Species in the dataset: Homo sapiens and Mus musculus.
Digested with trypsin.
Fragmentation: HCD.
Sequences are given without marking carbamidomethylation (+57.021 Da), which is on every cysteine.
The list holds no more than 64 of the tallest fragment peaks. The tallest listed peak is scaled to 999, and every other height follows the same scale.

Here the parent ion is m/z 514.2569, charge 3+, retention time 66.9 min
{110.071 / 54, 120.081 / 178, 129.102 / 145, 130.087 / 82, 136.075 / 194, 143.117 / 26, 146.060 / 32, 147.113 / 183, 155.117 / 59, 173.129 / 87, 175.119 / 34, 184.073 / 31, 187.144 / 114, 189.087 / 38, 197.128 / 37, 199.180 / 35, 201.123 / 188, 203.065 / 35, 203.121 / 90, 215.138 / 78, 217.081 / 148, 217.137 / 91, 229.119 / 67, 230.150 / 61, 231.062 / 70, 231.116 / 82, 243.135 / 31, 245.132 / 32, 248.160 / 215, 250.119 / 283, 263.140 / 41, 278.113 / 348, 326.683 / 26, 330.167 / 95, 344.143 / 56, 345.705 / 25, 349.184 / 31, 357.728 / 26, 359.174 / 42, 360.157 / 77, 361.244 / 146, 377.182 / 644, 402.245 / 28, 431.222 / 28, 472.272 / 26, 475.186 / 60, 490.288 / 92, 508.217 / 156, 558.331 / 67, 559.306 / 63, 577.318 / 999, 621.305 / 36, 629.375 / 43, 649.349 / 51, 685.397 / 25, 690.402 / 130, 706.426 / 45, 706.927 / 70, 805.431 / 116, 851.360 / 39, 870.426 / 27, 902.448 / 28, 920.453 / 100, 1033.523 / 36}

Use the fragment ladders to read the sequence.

Precursor: m/z 514.2569; charge: 3+; neutral mass: 1539.749 Da.

Stepping through the y ions from the C-terminus, beginning from water plus a proton (19.018):
y1 147.113: +128.095 = K
y2 248.160: +101.047 = T
y3 361.244: +113.084 = L/I
y4 490.288: +129.044 = E
y5 577.318: +87.030 = S
y6 690.402: +113.084 = L/I
y7 805.431: +115.029 = D
y8 920.453: +115.022 = D
From the last y ion to the whole peptide (MH+): 620.30 = a gap, not read here

b ladder (N-terminus first), start = proton (1.007):
b2 278.113: +277.106 = a gap (could be N + Y, in either order)
b3 377.182: +99.069 = V
b4 508.217: +131.035 = M
b5 621.305: +113.088 = L/I
b7 851.360: +230.055 = tentatively D + D

Putting the steps together: (277.106 Da)VMLDDLSELTK. This is not a full sequence. Each L may be isoleucine.

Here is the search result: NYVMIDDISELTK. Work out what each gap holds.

277.106: NY, 277.106 by calculation
The peptide's calculated mass is 1539.749 Da.

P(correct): 0.99
Labelled peaks: 147.113 y1 +K | 248.160 y2 +T | 361.244 y3 +L | 490.288 y4 +E | 577.318 y5 +S | 690.402 y6 +I | 345.705 y6^2 | 805.431 y7 +D | 920.453 y8 +D | 278.113 b2 +NY | 377.182 b3 +V | 508.217 b4 +M | 621.305 b5 +I | 851.360 b7 +DD | 129.102 y1-H2O | 130.087 y1-NH3 | 230.150 y2-H2O | 472.272 y4-H2O | 559.306 y5-H2O | 902.448 y8-H2O | 359.174 b3-H2O | 360.157 b3-NH3 | 250.119 a2 | 349.184 a3 | 173.129 IS-CO internal | 187.144 LT-CO internal | 189.087 SE-CO internal | 197.128 LT-H2O internal | 201.123 IS internal | 203.065 DD-CO internal | 203.121 VM-CO internal | 215.138 LT internal | 217.081 SE internal | 217.137 MI-CO internal | 229.119 ID internal | 231.062 DD internal | 231.116 VM internal | 243.135 EL internal | 245.132 MI internal | 263.140 YV internal | 330.167 ISE internal | 344.143 IDD internal | 475.186 MIDD internal | 136.075 immonium Y